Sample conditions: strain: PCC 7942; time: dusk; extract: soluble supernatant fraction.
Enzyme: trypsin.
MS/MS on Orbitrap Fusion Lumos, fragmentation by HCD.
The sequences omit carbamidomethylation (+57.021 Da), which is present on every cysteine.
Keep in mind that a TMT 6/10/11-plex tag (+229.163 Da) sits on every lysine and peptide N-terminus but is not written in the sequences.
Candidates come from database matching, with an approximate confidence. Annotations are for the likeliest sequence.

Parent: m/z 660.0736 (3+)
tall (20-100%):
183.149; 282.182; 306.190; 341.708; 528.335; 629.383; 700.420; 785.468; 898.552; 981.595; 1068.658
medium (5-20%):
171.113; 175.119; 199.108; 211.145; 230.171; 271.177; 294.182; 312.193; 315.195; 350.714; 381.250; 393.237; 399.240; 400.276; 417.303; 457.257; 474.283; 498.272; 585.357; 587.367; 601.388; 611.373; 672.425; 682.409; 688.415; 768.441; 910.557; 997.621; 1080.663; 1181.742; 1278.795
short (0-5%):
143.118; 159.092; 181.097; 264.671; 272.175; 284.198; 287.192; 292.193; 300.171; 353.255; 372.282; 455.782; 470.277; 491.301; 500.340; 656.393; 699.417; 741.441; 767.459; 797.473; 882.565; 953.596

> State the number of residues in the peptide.
Its length is 16 residues.

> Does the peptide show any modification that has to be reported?
No, none to report.

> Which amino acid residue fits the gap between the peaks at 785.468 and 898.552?
With a residue mass of 113.084, leucine or isoleucine (L/I) matches the gap of 113.084.

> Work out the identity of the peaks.
ion	m/z
int. AV-CO	143.118
immonium W	159.092
int. AV	171.113
y1+	175.119
int. PT-H2O	181.097
int. PI-CO	183.149
int. PT	199.108
int. PI	211.145
intact tag	230.171
y2-NH3+	271.177
int. LW-CO	272.175
int. API	282.182
int. IAV	284.198
b1+	287.192
int. LPT-H2O	294.182
int. LW	300.171
int. LPT	312.193
a2+	372.282
int. PIAV	381.250
y6++	393.237
b2+	400.276
y3-NH3+	457.257
y3+	474.283
int. PTLW	498.272
a3+	500.340
b3+	528.335
y4+	587.367
a4+	601.388
b4-H2O+	611.373
b4+	629.383
a5+	672.425
b5-H2O+	682.409
y5+	688.415
b5+	700.420
y6-H2O+	767.459
y6-NH3+	768.441
y6+	785.468
b6+	797.473
a7+	882.565
y7+	898.552
b7+	910.557
a8+	953.596
b8+	981.595
y8+	997.621
y9+	1068.658
b9+	1080.663
y10+	1181.742
y11+	1278.795

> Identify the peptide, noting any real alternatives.
GLQTAPIAVLPTLWLR - very high, 99%

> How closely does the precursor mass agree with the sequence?
Computed m/z 660.0732, giving +0.6 ppm error.

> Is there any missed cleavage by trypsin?
Count: 0.